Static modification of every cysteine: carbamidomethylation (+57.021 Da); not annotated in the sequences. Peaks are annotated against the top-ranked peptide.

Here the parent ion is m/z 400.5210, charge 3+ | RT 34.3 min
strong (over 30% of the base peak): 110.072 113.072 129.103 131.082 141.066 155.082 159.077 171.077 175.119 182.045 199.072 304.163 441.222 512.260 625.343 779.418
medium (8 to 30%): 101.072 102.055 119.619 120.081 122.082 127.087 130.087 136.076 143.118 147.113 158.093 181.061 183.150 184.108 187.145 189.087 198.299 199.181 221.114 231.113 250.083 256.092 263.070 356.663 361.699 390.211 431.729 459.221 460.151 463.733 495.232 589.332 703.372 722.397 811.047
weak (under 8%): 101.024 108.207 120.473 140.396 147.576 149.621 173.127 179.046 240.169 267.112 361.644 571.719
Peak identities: y_1+ +R (175.119), y_2+ +E (304.163), y_3+ +H (441.222), y_3++ (221.114), y_4+ +A (512.260), y_5+ +L (625.343), y_6+ +P (722.397), y_6++ (361.699), y_7+ +G (779.418), y_7++ (390.211), y_8++ +M[Oxidation] (463.733), b_2+ +GT (159.077), y_1-NH3+ (158.093), y_4-NH3+ (495.232), y_8-CH4SO++ (431.729), b_2-H2O+ (141.066), b_3-H2O+ (256.092), b_5-H2O+ (460.151), a_2+ (131.082), internal-GP-CO (127.087), internal-GP (155.082), internal-DM[Oxidation] (263.070), internal-HE (267.112), imm E (102.055), imm H (110.072)
Suggested sequence: GTDM[Oxidation]GPLAHER (prob. 99%)
Formula: C48H78N16O18S
Calculated mass: 1198.5401 Da
Precursor mass error: +0.9 ppm
Share of listed intensity explained: 59%
Backbone bonds with an ion: 9 of 10
Protein: Aldehyde dehydrogenase (NAD) family protein (L490_4892, A0ABR4RFT1)
Protein positions: 319-329

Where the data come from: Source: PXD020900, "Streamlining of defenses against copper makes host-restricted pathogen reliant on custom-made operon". Species sampled: Bordetella bronchiseptica. Conditions of this sample: material: cells; medium: Stainer-Scholte medium. Peptides were produced with trypsin as the protease. The mass spectrometer used for acquisition was Q Exactive.